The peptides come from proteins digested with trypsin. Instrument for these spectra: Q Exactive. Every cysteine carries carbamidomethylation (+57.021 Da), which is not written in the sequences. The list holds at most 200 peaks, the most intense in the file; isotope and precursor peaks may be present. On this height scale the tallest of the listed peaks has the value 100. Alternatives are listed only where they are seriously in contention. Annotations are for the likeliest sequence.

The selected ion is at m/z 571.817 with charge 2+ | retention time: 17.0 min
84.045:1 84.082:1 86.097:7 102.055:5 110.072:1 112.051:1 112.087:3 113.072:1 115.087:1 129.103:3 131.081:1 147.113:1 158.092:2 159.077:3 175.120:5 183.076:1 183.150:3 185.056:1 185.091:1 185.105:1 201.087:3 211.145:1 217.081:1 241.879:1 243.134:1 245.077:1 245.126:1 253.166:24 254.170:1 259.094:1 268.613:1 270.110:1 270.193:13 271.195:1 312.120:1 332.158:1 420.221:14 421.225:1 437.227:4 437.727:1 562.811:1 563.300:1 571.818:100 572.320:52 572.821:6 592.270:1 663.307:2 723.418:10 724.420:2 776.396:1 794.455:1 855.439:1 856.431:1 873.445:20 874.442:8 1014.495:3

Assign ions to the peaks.
571.818 precursor 2+ | 572.320 precursor 2+ isotope | 253.166 b2-NH3 | 873.445 y9 | 420.221 y4 | 270.193 b2 | 723.418 b7 | 874.442 y9 isotope | 86.097 imm. L/I | 572.821 precursor 2+ 2nd isotope | 175.120 y1 | 437.227 y9 2+ | 183.150 int PL-CO | 159.077 int AS | 112.087 imm. R-NH3 | 158.092 y1-NH3 | 663.307 y7 | 724.420 b7 isotope | 437.727 y9 2+ isotope | 794.455 b8 | 211.145 int PL | 271.195 b2 isotope | 254.170 b2-NH3 isotope | 421.225 y4 isotope | 563.300 precursor-NH3 2+ | 776.396 y8 | 131.081 int AS-CO | 562.811 precursor-H2O 2+ | 592.270 y6 | 855.439 y9-H2O | 245.126 y2-NH3 | 332.158 y7 2+

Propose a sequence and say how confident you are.
LRPLAGDASSR (prob. 0.99)

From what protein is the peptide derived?
tRNA threonylcarbamoyladenosine biosynthesis protein TsaE (Pden_2797, A1B5T7), residues 171 to 181.

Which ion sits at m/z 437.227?
The peak at m/z 437.227 is the ion y9 2+, which here means the last 9 residues (PLAGDASSR), charge 2+.

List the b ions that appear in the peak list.
b2, b7 and b8.